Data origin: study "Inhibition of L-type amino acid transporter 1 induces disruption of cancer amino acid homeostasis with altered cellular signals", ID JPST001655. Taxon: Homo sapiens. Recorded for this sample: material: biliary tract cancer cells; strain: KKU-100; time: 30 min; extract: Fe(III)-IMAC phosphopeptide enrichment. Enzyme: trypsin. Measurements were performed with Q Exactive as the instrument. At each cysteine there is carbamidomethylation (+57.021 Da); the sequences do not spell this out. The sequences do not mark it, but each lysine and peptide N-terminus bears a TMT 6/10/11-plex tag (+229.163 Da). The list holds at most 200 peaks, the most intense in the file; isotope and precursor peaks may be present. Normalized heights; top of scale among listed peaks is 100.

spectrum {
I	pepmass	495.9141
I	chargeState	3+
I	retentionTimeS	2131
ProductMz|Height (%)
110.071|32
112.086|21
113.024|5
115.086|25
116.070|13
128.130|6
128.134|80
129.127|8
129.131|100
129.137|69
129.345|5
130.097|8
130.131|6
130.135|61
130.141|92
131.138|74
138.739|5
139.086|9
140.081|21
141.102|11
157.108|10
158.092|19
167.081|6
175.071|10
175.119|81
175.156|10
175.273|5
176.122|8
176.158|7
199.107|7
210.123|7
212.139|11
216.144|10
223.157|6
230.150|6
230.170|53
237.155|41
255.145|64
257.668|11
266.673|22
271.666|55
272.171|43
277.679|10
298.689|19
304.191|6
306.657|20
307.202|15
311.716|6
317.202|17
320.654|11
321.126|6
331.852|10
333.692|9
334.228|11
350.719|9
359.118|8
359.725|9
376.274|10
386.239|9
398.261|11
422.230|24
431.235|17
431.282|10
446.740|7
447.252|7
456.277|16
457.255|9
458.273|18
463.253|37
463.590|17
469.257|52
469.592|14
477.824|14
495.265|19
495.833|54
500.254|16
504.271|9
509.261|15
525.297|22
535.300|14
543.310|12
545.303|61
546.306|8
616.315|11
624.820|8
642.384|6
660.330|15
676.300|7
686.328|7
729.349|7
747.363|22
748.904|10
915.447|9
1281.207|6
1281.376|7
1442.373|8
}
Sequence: SRS[Phospho]VSDSSVPR - 98%
Mods: phosphorylation on S3 | Formula: C54[13C]4H102N18[15N]O24P | Mass error: +1.2 ppm | Explained intensity: 61% | Bonds covered: 9 of 10
Labelled peaks: 175.119 y1+ | 272.171 y2+ | 458.273 y4+ | 545.303 y5+ | 660.330 y6+ | 747.363 y7+ | 317.202 b1+ | 237.155 b2++ | 320.654 b3++ | 157.108 y1-H2O+ | 158.092 y1-NH3+ | 255.145 y2-NH3+ | 729.349 y7-H2O+ | 915.447 y9-H3PO4+ | 456.277 b2-NH3+ | 271.666 b3-H3PO4++ | 422.230 b6-H3PO4++ | 509.261 b8-H3PO4++ | 463.253 parent-H3PO4+++ | 175.071 SS internal | 112.086 Imm-R-NH3 | 230.170 cleaved tag | 128.130 reporter ion | 128.134 reporter ion | 129.127 reporter ion | 129.131 reporter ion | 129.137 reporter ion | 130.131 reporter ion | 130.135 reporter ion | 130.141 reporter ion | 131.138 reporter ion | 176.122 y1+ isotope | 463.590 parent-H3PO4+++ isotope | 546.306 y5+ isotope